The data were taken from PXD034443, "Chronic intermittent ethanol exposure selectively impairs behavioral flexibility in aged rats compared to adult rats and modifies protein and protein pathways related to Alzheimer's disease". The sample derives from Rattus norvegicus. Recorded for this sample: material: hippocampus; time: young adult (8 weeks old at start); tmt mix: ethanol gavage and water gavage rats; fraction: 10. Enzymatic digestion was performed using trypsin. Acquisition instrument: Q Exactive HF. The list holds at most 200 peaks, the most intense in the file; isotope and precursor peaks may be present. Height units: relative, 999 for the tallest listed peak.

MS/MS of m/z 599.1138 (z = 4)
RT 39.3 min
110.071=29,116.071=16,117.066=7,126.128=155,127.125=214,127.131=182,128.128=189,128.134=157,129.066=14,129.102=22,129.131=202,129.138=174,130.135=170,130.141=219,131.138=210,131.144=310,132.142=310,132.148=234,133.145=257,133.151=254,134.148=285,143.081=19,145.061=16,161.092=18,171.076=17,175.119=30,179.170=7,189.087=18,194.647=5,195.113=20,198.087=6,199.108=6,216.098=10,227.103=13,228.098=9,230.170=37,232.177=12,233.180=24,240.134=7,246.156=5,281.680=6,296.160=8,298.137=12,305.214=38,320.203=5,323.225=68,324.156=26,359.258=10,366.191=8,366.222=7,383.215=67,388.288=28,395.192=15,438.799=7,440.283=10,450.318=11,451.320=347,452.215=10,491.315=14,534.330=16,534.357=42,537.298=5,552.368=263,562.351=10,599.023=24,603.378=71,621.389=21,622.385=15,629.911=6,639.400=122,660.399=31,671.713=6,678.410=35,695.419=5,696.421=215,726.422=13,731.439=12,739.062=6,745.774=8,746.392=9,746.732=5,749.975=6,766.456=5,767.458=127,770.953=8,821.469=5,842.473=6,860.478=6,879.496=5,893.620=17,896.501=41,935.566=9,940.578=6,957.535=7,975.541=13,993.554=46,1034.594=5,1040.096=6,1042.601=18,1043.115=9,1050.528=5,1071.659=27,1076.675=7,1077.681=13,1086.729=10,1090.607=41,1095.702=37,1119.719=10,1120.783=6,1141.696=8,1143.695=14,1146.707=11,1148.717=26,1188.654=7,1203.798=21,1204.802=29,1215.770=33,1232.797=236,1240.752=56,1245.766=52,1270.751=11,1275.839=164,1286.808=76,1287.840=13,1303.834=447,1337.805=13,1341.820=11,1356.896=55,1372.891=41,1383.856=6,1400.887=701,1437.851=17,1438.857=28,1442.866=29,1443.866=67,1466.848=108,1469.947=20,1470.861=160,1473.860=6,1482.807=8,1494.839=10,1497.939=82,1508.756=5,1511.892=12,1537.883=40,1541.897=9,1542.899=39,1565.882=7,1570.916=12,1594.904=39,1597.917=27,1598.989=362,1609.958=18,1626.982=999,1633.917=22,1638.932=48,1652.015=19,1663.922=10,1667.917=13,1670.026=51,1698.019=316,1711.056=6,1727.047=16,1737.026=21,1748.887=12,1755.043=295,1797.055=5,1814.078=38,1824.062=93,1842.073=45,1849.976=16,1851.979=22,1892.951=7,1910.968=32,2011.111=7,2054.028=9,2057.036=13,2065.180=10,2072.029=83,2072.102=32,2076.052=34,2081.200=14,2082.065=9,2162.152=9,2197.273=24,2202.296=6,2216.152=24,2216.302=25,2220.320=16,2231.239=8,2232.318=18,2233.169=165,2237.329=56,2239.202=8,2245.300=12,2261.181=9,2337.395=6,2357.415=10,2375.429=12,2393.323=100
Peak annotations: y1 at 451.32; y2 at 552.37; y3 at 639.40; y3++ at 320.20; y4 at 696.42; y5 at 767.46; y6 at 896.50; y7 at 993.55; y8 at 1090.61; b2 at 893.62; b5 at 1232.80; b6 at 1303.83; b7 at 1400.89; b8 at 1497.94; b9 at 1626.98; b10 at 1698.02; b11 at 1755.04; b12 at 1842.07; y2-H2O at 534.36; y3-H2O at 621.39; y4-H2O at 678.41; y7-H2O at 975.54; y8-NH3++ at 537.30; y12-H2O at 1482.81; b2-NH3++ at 438.80; b4-NH3 at 1086.73; b5-NH3 at 1215.77; b6-NH3 at 1286.81; b7-NH3 at 1383.86; b9-NH3 at 1609.96; b11-H2O at 1737.03; b12-H2O at 1824.06; a5 at 1204.80; a6 at 1275.84; a7 at 1372.89; a8 at 1469.95; a9 at 1598.99; a10 at 1670.03; a11 at 1727.05; a12 at 1814.08; int(GS-CO) at 117.07; int(AG) at 129.07; int(GS) at 145.06; int(ST-CO) at 161.09; int(ST-H2O) at 171.08; int(ST) at 189.09; int(PP) at 195.11; int(AGS-H2O) at 198.09; int(PE-CO) at 199.11; int(AGS) at 216.10; int(PE) at 227.10; int(PPE) at 324.16; int(EAPP) at 395.19; int(PPEAG) at 452.22; whole tag at 305.21; reporter at 126.13; reporter at 127.13; reporter at 127.13; reporter at 128.13; reporter at 128.13; reporter at 129.13; reporter at 129.14; reporter at 130.14; reporter at 130.14; reporter at 131.14; reporter at 131.14; reporter at 132.14; reporter at 132.15; reporter at 133.15; reporter at 133.15; reporter at 134.15
Proposed peptide: [TMTpro]-K[TMTpro]RPLEAPPEAGSTK[TMTpro], 99%
Modified residues: a TMTpro tag on the N-terminus, a TMTpro tag on K1 and a TMTpro tag on K14
Molecular formula: C88[13C]21H184N22[15N]6O30
Precursor mass error: +0.0 ppm
Backbone bonds with an ion: 10 of 13
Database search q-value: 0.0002
Protein: RNA-binding protein Nova-1 (Nova1, Q80WA4)
Taxon: Rattus norvegicus
Neutral mass: 2392.426 Da
Stretches of unproven order: K1-R2, P3-E5